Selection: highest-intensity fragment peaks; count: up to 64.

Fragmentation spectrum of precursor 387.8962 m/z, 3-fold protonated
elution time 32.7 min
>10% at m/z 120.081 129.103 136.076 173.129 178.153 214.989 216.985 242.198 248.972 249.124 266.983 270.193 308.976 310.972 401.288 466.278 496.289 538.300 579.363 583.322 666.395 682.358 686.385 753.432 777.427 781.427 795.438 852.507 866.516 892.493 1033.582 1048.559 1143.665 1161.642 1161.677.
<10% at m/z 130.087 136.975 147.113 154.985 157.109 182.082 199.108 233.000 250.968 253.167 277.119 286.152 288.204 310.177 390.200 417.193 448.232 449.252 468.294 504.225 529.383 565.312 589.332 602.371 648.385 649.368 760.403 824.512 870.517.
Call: RLPESLRYK, 99%
Calculated monoisotopic mass: 1160.6666 Da; Precursor mass error: +0.2 ppm; Bond coverage: 7 of 8; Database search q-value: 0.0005; Protein match: Tuberin (TSC2, P49815); Protein positions: 712-720; Taxon: Homo sapiens; Observed mass: 1160.667 Da
Fragment annotation:
129.103 y1-H2O+
130.087 y1-NH3+
136.076 imm Y
147.113 y1+
242.198 a2+
253.167 b2-NH3+
270.193 b2+
310.177 y2+
449.252 y3-NH3+
466.278 y3+
468.294 a4+
496.289 b4+
565.312 b5-H2O+
579.363 y4+
583.322 b5+
648.385 y5-H2O+
649.368 y5-NH3+
666.395 y5+
777.427 y6-H2O+
795.438 y6+
824.512 a7+
852.507 b7+
892.493 y7+
1161.677 parent+

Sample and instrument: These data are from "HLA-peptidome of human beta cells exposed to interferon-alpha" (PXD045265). Taxonomy: Homo sapiens. Proteolytic digestion was not part of the sample preparation. Instrument of acquisition: Q Exactive HF.